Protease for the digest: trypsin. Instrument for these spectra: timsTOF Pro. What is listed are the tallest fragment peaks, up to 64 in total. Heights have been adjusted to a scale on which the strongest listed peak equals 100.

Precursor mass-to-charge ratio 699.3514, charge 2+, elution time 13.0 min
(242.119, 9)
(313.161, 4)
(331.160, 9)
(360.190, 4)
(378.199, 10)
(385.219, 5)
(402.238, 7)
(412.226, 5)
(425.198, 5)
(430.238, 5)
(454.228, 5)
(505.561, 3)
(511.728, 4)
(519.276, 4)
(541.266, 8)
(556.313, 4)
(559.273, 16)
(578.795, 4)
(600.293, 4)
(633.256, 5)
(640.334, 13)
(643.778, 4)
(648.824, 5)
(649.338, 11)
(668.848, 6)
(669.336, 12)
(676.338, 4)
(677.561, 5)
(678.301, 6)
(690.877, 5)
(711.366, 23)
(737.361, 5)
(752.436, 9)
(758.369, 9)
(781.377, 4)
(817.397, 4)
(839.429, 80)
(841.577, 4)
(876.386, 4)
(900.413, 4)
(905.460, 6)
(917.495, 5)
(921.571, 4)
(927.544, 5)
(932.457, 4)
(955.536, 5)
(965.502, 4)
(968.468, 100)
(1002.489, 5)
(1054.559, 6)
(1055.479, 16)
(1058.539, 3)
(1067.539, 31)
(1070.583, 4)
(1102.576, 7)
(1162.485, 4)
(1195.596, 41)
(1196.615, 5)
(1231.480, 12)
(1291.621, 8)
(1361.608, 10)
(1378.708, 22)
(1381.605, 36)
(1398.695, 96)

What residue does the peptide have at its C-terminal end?
K, lysine.

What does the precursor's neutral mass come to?
Applying (m/z − 1.00728) × 2 yields 1396.688 Da.

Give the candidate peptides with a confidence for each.
TTGAVEGAAYVSSGK
Posterior probability: 99%

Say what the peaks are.
b4 = 331.160; y4-H2O = 360.190; y4 = 378.199; b5-H2O = 412.226; b6-H2O = 541.266; b6 = 559.273; y6 = 640.334; y14(2+) = 648.824; y7 = 711.366; b9 = 758.369; y9 = 839.429; y10 = 968.468; b11-H2O = 1002.489; y11 = 1067.539; y13 = 1195.596

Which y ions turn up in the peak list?
y4, y6, y7, y9, y10, y11, y13 and y14.

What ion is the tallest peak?
The peak at m/z 968.468 is y10: the last 10 residues (EGAAYVSSGK), charge 1+.

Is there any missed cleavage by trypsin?
The peptide contains none.

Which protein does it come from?
Peptidase C1A papain C-terminal domain-containing protein (L917_10703, W2KZW9), residues 147 to 161 (not unique: other genes encoding it, 4).